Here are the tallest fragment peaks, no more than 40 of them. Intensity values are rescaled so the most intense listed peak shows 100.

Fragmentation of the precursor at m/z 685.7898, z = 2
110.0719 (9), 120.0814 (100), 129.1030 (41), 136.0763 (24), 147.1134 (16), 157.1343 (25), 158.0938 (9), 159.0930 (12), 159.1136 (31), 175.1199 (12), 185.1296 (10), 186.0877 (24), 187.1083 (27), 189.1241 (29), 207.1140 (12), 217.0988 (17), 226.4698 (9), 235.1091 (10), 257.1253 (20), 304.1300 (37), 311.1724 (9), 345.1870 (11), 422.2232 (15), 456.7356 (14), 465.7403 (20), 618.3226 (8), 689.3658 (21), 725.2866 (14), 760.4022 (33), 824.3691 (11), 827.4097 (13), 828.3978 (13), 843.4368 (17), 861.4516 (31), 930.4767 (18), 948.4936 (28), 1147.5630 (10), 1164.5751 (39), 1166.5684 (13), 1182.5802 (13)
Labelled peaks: 129.1030 y1-H2O, 147.1134 y1, 159.0930 imm. W, 725.2866 y6, 824.3691 y7
Proposed peptide: ASSDWVMDSMNK
Reliability: 70%
Other contenders: ASSDWVMEGM[Oxidation]NK, 15%
The fragments do not clearly separate these candidates.
Probably mixed in: KFVENAATSFSVA [z=2] - 189.1241 y2, 618.3226 b5, 689.3658 b6, 760.4022 b7, 861.4516 b8, 1182.5802 b11

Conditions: Proteolytic enzyme: trypsin. The technique used to fragment the peptides was HCD.